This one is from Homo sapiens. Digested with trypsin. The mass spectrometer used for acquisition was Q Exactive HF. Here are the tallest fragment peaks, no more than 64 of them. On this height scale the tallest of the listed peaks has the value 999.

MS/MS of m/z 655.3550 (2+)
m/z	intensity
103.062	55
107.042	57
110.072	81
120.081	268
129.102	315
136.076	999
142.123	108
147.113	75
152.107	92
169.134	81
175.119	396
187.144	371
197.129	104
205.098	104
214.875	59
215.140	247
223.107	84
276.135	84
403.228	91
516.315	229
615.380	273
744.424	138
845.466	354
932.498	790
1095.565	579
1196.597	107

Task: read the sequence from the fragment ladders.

Precursor m/z = 655.3550, charge = 2+, neutral mass = 1308.695 Da.

We read the y series from the C-terminus, starting from water plus a proton (19.018):
y1 175.119: +156.101 = R
y3 403.228: +228.109 = a gap, perhaps D + L/I, or E + V, or M + P
y4 516.315: +113.087 = L/I
y5 615.380: +99.065 = V
y6 744.424: +129.044 = E
y7 845.466: +101.042 = T
y8 932.498: +87.032 = S
y9 1095.565: +163.067 = Y
y10 1196.597: +101.032 = T
Gap from the last y ion to MH+: 113.11 = L/I

Together the steps give LTYSTEVL<gap 228.109>R, with each open stretch written as its mass. Mass does not tell L from I, so L stands for either.

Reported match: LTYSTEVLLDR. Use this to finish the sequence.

LD accounts for the 228.109 gap (calc. 228.111).
Total: 1308.693 Da calculated, 1308.695 Da from the precursor.

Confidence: 0.99
Annotated peaks:
136.076 immonium Y
175.119 y1
187.144 a2
197.129 b2-H2O
215.140 b2
403.228 y3
516.315 y4
615.380 y5
744.424 y6
845.466 y7
932.498 y8
1095.565 y9
1196.597 y10